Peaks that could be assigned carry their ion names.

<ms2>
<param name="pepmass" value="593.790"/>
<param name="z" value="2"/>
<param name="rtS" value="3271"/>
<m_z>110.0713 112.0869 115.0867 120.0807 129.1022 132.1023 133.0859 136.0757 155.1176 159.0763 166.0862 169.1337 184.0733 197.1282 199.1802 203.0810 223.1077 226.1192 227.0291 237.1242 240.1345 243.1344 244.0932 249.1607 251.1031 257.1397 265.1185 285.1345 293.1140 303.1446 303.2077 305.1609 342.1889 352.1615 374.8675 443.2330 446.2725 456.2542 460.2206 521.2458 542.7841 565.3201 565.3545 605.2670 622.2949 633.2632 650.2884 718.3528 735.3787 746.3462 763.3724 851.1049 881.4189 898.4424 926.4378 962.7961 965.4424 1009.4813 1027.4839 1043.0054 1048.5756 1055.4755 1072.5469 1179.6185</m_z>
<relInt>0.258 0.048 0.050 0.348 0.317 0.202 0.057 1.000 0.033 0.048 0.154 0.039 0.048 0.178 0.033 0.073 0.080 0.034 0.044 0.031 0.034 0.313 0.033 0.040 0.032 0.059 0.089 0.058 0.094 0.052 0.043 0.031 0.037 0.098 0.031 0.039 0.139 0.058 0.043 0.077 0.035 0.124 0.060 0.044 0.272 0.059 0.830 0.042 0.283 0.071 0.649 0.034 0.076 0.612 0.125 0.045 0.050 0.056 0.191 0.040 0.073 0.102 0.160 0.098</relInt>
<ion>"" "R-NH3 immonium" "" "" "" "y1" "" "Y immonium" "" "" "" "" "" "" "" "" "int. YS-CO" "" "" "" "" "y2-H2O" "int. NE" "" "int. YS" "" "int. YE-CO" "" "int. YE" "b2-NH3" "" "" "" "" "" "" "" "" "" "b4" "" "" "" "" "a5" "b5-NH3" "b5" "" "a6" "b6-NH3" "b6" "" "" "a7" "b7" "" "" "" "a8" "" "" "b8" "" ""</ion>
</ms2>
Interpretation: RYSNELYEL
Confidence: 99%
Modified residues: none
Elemental formula: C53H79N13O18
Bond coverage: 5 of 8
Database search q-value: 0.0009
Order taken from the database: R1-N4

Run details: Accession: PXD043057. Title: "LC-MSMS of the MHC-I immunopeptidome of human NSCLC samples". Sample: Homo sapiens. Recorded for this sample: material: lung tumor tissue; clinical group: non-small cell lung carcinoma; extract: MHC class I immunoprecipitation (W6/32), eluted peptides. Was there a digestion step? No, the peptides were measured without protease treatment. Tandem mass spectra were obtained on orbitrap.